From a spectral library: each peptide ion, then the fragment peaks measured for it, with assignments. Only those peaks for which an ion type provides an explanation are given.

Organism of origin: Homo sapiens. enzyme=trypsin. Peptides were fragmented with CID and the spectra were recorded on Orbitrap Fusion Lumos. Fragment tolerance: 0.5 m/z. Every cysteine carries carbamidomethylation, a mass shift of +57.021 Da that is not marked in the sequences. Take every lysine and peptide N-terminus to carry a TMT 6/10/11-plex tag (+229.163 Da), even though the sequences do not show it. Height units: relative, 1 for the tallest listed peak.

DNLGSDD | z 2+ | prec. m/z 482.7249
231.12  0.03 y2-H2O
249.12  0.15 y2
318.19  0.04 y3-H2O
336.17  0.07 y3
375.13  0.05 y4-H2O
393.21  0.12 y4
459.31  0.08 b2
473.88  1.00 precursor-H2O++
506.30  0.05 y5
572.38  0.27 b3
573.35  0.01 b3 isotope
629.38  0.17 b4
630.39  0.01 b4 isotope
716.42  0.32 b5
717.24  0.03 b5 isotope
831.44  0.18 b6
Probability correct: 99%

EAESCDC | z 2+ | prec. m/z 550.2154
179.07  0.19 y1
276.14  0.10 y2-H2O
294.08  0.57 y2
430.26  0.12 b2
436.26  0.10 y3-H2O
454.22  0.23 y3
559.35  0.54 b3
646.40  0.26 b4
806.48  0.94 b5
921.45  1.00 b6
Probability correct: 99%